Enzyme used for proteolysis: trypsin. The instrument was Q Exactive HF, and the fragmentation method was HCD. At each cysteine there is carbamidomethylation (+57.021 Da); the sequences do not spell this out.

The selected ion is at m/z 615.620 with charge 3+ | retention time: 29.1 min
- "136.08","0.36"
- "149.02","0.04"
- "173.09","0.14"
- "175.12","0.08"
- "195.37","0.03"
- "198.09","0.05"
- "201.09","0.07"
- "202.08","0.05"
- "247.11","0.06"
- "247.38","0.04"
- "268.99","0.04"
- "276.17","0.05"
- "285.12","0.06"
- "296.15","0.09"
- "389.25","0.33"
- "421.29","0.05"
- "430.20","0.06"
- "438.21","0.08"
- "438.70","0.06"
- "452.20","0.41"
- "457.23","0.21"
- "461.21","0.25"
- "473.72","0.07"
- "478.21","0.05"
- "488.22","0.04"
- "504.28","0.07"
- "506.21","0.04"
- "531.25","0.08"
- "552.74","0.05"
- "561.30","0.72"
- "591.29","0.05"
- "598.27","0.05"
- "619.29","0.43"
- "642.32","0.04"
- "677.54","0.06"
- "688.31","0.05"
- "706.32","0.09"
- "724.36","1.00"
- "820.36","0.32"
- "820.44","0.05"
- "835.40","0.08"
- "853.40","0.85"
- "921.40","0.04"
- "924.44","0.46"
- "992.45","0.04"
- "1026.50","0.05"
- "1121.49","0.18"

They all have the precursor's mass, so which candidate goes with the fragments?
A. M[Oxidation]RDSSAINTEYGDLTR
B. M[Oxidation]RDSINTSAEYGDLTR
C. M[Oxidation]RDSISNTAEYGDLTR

The answer is C.

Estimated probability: 99%
Ions assigned:
* 136.08 = immonium Y
* 173.09 = int TA
* 175.12 = y1+
* 201.09 = int AE
* 202.08 = int SN
* 276.17 = y2+
* 389.25 = y3+
* 452.20 = b8-H2O++
* 461.21 = b8++
* 478.21 = a4+
* 504.28 = y4+
* 506.21 = b4+
* 552.74 = b10-NH3++
* 561.30 = y5+
* 591.29 = a5+
* 619.29 = b5+
* 642.32 = b6-CH4SO+
* 688.31 = b6-H2O+
* 706.32 = b6+
* 724.36 = y6+
* 820.36 = b7+
* 835.40 = y7-H2O+
* 853.40 = y7+
* 921.40 = b8+
* 924.44 = y8+
* 992.45 = b9+
* 1121.49 = b10+